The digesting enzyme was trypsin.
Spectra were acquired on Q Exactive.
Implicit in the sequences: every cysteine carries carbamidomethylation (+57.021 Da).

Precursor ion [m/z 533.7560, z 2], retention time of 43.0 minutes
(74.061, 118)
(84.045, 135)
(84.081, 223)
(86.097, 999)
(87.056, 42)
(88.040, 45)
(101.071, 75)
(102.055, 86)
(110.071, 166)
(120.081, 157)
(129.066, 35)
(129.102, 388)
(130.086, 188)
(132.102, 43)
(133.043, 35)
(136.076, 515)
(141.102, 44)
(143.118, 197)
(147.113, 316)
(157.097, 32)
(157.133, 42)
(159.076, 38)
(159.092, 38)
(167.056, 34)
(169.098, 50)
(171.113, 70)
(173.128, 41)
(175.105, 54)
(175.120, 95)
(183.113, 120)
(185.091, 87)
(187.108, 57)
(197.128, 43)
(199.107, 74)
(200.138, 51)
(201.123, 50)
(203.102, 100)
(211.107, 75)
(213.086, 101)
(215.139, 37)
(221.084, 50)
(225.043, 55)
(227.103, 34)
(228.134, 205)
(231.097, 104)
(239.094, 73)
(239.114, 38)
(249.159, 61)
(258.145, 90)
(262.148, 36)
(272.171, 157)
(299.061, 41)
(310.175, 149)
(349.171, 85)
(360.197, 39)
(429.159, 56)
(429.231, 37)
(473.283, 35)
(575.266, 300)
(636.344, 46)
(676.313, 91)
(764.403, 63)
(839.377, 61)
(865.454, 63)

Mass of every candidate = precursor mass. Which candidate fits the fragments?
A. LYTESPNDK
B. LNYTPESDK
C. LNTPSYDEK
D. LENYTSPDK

It's B: LNYTPESDK. Matching the b and y ions to the spectrum gives 1 for A, 6 for B, 3 for C and 1 for D.

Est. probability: 0.99
Annotation:
* 86.097 = Imm-L/I
* 136.076 = Imm-Y
* 129.102 = y1-H2O
* 147.113 = y1
* 575.266 = y5
* 84.081 = Imm-K-NH3
* 228.134 = b2
* 130.086 = y1-NH3
* 84.045 = Imm-E-H2O
* 74.061 = Imm-T
* 231.097 = y4-NH3²⁺
* 676.313 = y6
* 102.055 = Imm-E
* 349.171 = y3
* 211.107 = b2-NH3
* 199.107 = internal TP
* 171.113 = internal TP-CO
* 839.377 = y7
* 429.159 = internal PESD
* 200.138 = a2
* 88.040 = Imm-D
* 87.056 = Imm-N
* 227.103 = internal PE
Apparently also in the isolation window: TTTGAYIANR [z=2] - y1 175.120, b2 203.102, y3 360.197, y4 473.283, y5 636.344, y7 764.403, y8 865.454